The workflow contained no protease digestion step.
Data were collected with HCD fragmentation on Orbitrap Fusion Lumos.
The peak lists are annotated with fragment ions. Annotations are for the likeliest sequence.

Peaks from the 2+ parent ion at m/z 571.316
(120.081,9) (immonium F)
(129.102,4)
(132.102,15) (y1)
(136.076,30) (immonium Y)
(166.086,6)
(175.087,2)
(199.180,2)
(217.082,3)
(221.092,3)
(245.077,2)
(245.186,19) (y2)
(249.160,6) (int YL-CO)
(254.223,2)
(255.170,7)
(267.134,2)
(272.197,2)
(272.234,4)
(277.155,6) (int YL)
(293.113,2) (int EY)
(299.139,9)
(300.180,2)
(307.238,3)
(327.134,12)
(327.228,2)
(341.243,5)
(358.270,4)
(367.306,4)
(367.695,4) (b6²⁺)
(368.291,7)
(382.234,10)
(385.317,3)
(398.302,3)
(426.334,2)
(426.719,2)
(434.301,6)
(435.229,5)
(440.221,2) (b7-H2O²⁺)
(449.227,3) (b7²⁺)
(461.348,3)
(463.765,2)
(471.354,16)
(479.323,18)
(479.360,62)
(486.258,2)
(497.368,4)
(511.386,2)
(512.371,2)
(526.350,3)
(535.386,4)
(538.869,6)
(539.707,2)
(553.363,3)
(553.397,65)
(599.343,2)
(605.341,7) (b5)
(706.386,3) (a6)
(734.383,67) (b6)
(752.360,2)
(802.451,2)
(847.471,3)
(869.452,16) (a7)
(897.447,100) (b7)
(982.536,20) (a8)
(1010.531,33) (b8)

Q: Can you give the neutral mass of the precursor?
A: From (m/z − 1.00728) × 2 we get 1140.617 Da.

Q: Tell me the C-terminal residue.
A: Leucine or isoleucine, symbol L/I.

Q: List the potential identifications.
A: FRTTVEYLI
Posterior probability: 98%